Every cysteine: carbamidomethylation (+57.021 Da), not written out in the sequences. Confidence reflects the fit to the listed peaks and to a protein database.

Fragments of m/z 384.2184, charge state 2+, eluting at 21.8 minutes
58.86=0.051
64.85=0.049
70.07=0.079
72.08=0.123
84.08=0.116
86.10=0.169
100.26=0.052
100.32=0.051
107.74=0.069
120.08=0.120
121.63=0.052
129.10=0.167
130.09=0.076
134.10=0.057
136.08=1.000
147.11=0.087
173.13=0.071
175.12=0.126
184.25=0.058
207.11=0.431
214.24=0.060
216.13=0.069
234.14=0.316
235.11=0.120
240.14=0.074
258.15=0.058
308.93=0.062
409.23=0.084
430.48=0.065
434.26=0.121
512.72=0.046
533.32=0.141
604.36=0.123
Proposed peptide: YAVSISK (very strong)
Calculated monoisotopic mass: 766.4225 Da; Matched intensity: 73%; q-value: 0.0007; Precursor neutral mass: 766.422 Da
What each peak is:
y1 147.11
y2 234.14
y4 434.26
y5 533.32
y6 604.36
b2 235.11
y1-H2O 129.10
y1-NH3 130.09
y2-H2O 216.13
a2 207.11
int(AVS-H2O) 240.14
int(AVS) 258.15
immonium V 72.08
immonium K-NH3 84.08
immonium L/I 86.10
immonium Y 136.08

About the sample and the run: The sample comes from Aspergillus brasiliensis CBS 101740. The sample: strain: CBS 101740; material: conidia; treatment: pulsed light; dose: 1.24 J/cm2. The peptides come from proteins digested with trypsin. Measurements were performed with Q Exactive HF as the instrument.